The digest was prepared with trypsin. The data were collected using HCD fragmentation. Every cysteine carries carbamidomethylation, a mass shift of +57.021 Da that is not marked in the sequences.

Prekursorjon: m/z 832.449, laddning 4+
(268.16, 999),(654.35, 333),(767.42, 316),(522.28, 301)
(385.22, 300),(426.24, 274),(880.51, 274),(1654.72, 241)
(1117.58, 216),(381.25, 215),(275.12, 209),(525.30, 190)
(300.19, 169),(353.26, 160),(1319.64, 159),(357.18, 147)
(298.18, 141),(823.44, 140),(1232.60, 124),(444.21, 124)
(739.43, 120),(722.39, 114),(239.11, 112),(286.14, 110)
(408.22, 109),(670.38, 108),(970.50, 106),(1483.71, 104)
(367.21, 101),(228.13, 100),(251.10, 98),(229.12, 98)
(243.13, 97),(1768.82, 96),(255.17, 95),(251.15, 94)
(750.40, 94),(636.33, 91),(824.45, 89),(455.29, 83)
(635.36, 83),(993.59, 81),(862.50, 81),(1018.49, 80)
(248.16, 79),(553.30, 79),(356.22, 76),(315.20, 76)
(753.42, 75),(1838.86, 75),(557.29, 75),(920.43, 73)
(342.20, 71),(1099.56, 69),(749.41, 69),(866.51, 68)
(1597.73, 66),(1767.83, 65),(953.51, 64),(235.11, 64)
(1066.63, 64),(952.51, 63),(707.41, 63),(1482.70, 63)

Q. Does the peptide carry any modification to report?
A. The answer is no.

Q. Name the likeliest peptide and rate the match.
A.
* SLVPLSQVELLLPVAIGDYSDFFTSLHHTK, probability 0.99

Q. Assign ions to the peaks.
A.
ion	m/z
y2	248.16
internal PVA	268.16
internal IGD	286.14
internal PLS	298.18
b3	300.19
internal VEL	342.20
internal ELL	356.22
internal QVE	357.18
y3-H2O	367.21
internal LPVA	381.25
y3	385.22
internal SQVE	444.21
internal VELL	455.29
y4	522.28
internal PLSQV	525.30
internal PVAIGD	553.30
y5	635.36
internal PLSQVE	654.35
b7-H2O	707.41
y6	722.39
y7	823.44
y8-H2O	952.51
b9	953.51
y8	970.50
b10	1066.63
y9-H2O	1099.56
y9	1117.58
y10	1232.60
y11	1319.64
y12	1482.70
y13	1597.73
y14	1654.72
y15	1767.83
y15 iso1	1768.82
y16	1838.86